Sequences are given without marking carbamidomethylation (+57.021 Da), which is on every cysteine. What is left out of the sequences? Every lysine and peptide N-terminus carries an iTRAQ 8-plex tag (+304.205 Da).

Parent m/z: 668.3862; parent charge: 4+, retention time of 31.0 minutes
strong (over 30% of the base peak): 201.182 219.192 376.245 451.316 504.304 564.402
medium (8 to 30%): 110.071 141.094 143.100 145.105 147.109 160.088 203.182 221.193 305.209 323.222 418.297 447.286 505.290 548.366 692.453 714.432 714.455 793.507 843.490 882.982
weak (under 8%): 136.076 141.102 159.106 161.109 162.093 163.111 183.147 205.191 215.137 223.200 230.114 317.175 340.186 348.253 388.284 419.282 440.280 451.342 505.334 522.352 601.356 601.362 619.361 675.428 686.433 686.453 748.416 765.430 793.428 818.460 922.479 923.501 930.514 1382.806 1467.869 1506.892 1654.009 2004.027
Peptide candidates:
* AAGPLESSGKEEITQLK [high]
Molecular formula: C96[13C]21H200N29[15N]3O37 | Calculated monoisotopic mass: 2669.5368 Da | Precursor mass error: -7.9 ppm | Share of listed intensity explained: 48% | Cleavages seen: 15 of 16 | Protein: Ribosome-binding protein 1 (Rrbp1, Q99PL5) | Protein positions: 1529-1545 | Organism: Mus musculus | Neutral mass: 2669.516 Da
Marked peaks: 504.30 (b3), 451.32 (y1), 376.25 (b1), 564.40 (y2), 447.29 (b2), 714.46 (b5), 793.51 (y4), 843.49 (b6), 882.98 (b12++), 692.45 (y3), 675.43 (y3-NH3), 601.36 (b4), 1506.89 (b10), 230.11 (int(TQ)), 686.45 (a5), 818.46 (b11++), 340.19 (int(PLE)), 348.25 (a1), 215.14 (int(IT)), 1654.01 (y9), 748.42 (int(GKEE)), 930.51 (b7)

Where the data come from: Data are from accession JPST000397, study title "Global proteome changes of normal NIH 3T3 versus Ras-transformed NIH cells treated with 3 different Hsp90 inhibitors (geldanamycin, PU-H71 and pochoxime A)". The sample originates from Mus musculus. Recorded for this sample: material: cultured fibroblast cells; time: 24 h treatment; medium: DMEM with 10% fetal bovine serum; mixed in run: normal NIH-3T3 and Ras-transformed NIH-3T3 cells treated with vehicle (DMSO), geldanamycin, PU-H71 or pochoxime A. Proteins were cut into peptides with trypsin. The measurements were made on TripleTOF 5600.